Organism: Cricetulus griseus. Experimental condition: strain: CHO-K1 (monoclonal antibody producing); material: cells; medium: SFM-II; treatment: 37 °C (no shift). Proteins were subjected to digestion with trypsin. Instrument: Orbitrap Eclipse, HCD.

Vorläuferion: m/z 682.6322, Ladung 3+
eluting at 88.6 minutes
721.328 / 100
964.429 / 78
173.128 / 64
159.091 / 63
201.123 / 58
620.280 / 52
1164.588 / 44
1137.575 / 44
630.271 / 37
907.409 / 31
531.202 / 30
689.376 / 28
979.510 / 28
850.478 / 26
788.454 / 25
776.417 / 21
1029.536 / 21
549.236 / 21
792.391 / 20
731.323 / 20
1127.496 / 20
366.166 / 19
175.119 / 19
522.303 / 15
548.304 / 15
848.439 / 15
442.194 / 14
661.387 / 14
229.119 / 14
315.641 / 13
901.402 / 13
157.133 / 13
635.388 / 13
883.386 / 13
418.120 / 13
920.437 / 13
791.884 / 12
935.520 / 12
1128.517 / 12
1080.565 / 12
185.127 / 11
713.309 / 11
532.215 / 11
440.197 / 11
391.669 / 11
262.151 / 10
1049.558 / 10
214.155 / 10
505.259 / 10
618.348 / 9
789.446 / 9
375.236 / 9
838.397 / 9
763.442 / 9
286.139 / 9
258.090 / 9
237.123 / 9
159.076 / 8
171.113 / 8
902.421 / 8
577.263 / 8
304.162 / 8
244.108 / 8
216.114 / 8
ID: PC[Carbamidomethyl]C[Carbamidomethyl]IVTSTYGWTANMER
Match probability: 0.99
Modified residues: carbamidomethylation on C2 and carbamidomethylation on C3 | Molecular formula: C86H132N24O28S3 | Monoisotopic mass: 2044.8805 Da | Intensity explained: 51% | Bond coverage: 13 of 16 | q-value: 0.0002 | Neutral mass: 2044.875 Da | Cleavage: one end was not made by the enzyme | Residues the ladder does not order: P1-C2, S7-T8, N14-M15
Fragment ions:
y1 +R 175.119
y2 +E 304.162
y4 +NM 549.236
y5 +A 620.280
y6 +T 721.328
y7 +W 907.409
y8 +G 964.429
y9 +Y 1127.496
b2 +PC[Carbamidomethyl] 258.090
b3 +C[Carbamidomethyl] 418.120
b4 +I 531.202
b5 +V 630.271
b6 +T 731.323
y4-NH3 532.215
b6-H2O 713.309
b8-H2O 901.402
internal VT-CO 173.128
internal VT 201.123
internal GW-CO 216.114
internal GW 244.108
imm(W) 159.091